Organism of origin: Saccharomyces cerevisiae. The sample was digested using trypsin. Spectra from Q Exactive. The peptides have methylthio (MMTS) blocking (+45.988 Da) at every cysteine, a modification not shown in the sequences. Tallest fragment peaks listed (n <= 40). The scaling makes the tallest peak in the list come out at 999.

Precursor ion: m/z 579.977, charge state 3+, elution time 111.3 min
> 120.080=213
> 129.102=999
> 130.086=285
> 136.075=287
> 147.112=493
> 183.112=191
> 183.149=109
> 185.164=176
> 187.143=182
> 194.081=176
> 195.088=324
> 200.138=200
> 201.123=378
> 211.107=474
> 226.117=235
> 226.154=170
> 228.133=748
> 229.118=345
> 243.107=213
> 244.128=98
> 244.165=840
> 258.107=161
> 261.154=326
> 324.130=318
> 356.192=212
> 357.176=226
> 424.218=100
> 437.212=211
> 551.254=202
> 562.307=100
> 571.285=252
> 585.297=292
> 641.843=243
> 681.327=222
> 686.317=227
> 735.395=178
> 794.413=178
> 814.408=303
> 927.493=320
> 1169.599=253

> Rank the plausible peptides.
1) VQEVINQIKDFYNK (99%)

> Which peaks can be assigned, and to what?
y1 147.112, y2 261.154, y3 424.218, y4 571.285, y5 686.317, y6 814.408, y7 927.493, y9 1169.599, y9(2+) 585.297, y10(2+) 641.843, b2 228.133, b3 357.176, y1-H2O 129.102, y1-NH3 130.086, y2-NH3 244.128, b2-NH3 211.107, b7-NH3 794.413, a2 200.138, int EV-CO 201.123, int EV 229.118, int NQ 243.107, int QE 258.107, int INQ 356.192, Imm-F 120.080, Imm-Y 136.075

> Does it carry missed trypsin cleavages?
1, namely after K9.

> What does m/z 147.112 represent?
The peak at m/z 147.112 is y1: the last residue (K), charge 1+.